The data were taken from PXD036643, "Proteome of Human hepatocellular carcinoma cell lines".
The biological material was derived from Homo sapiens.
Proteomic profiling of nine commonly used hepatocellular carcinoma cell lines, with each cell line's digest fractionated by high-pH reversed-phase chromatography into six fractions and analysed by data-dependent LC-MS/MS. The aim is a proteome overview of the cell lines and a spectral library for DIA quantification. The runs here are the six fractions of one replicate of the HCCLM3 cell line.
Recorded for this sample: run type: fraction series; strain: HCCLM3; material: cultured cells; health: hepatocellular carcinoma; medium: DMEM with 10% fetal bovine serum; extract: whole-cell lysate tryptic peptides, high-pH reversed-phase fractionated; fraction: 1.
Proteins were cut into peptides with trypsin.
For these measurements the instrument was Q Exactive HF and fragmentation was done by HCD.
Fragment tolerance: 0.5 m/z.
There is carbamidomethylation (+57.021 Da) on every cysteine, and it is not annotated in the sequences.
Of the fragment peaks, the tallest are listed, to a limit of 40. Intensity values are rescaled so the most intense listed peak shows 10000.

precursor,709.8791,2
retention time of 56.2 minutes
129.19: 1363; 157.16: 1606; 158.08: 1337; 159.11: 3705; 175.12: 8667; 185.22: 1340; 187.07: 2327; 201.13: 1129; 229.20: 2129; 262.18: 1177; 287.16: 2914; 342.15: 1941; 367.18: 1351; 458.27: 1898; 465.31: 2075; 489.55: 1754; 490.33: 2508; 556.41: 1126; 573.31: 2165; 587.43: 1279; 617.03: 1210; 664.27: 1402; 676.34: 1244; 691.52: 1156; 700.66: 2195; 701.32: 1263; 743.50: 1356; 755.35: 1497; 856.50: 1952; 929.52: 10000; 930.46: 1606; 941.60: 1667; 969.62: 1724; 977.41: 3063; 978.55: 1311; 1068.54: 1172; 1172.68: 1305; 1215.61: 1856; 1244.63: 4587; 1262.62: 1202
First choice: SVFRPGVLLCDR (confidence 0.99)
Modified residues: only the fixed ones
Monoisotopic mass: 1417.7500 Da
Intensity explained: 58%
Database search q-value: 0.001
Protein: Protein HTATIP2 (HTATIP2, Q9BUP3)
Location: 163-174
Precursor neutral mass: 1417.744 Da
Residues the ladder does not order: S1-V2, F3-R4, G6-V7, C10-D11
Peak annotations:
y1: 175.12
y5: 676.34
y8: 929.52
y8(2+): 465.31
y10(2+): 617.03
b2: 187.07
b4: 490.33
b5: 587.43
b7: 743.50
b8: 856.50
b9: 969.62
b11: 1244.63
y1-18: 157.16
y9-17: 1068.54
y10-17: 1215.61
a2: 159.11
a9: 941.60
y8+i: 930.46